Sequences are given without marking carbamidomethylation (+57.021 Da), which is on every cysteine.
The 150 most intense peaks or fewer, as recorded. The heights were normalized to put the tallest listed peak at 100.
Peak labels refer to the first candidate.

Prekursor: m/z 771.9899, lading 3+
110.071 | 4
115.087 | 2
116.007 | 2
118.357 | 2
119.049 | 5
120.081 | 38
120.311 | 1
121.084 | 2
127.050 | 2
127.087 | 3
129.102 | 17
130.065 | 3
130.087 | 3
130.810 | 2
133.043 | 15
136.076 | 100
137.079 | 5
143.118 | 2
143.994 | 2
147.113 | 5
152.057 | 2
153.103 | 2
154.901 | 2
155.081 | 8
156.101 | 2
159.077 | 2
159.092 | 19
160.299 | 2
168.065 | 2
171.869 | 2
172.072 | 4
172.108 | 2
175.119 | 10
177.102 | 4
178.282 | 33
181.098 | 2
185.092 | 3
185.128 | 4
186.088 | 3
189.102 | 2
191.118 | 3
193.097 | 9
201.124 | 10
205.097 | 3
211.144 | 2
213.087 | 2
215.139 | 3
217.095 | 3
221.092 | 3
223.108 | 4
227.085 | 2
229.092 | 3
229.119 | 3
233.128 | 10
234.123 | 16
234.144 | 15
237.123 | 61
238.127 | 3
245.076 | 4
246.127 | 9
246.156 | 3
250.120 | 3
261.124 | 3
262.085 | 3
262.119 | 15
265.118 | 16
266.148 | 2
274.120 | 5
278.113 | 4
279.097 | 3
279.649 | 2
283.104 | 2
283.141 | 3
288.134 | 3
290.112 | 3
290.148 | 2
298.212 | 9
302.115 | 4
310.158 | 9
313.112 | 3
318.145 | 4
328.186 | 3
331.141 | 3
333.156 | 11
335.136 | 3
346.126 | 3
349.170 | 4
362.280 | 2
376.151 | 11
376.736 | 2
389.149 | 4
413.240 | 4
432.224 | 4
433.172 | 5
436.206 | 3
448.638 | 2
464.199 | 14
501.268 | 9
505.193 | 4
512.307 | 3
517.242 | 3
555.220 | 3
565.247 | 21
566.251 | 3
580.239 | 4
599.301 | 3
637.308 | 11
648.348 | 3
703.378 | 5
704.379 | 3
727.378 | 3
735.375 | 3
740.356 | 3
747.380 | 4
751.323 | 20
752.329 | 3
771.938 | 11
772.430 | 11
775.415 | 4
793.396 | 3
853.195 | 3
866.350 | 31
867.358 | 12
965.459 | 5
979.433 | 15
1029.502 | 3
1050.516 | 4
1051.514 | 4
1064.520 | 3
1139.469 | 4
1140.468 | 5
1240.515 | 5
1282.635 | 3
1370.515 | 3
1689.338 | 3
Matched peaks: imm F at 120.081, imm F 13C at 121.084, GP-CO internal at 127.087, y1-H2O at 129.102, y1-NH3 at 130.087, imm C(cam) at 133.043, imm Y at 136.076, imm Y 13C at 137.079, y1 at 147.113, GP internal at 155.081, imm W at 159.092, FG-CO internal at 177.102, ID-CO internal at 201.124, FG internal at 205.097, ID internal at 229.119, PY-CO internal at 233.128, y2 at 234.144, a2 at 237.123, a2 13C at 238.127, DE internal at 245.076, PY internal at 261.124, TC internal at 262.085, b2 at 265.118, y5-H2O 2+ at 274.120, YD internal at 279.097, WT internal at 288.134, DW internal at 302.115, GPY internal at 318.145, DET internal at 346.126, y3 at 349.170, PYD internal at 376.151, CID internal at 389.149, GPYD internal at 433.172, y4 at 464.199, PYDE internal at 505.193, y5 at 565.247, y5 13C at 566.251, y6 at 751.323, y6 13C at 752.329, y7 at 866.350, y7 13C at 867.358, y8 at 979.433, y9 at 1139.469, y9 13C at 1140.468, y10 at 1240.515
Suggested sequence: TYFGPYDETTCIDWTDDSK - 99%
Modified residues: only the fixed ones
Calculated mass: 2312.9420 Da
Precursor mass error: +2.6 ppm
From protein: Periodic tryptophan protein 2 homolog (Pwp2, Q8BU03)
Species: Mus musculus
Order taken from the database: T1-Y2, F3-T9

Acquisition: Material from Mus musculus was analysed. Protease for the digest: trypsin. Note that the data were acquired on LTQ Orbitrap with HCD fragmentation.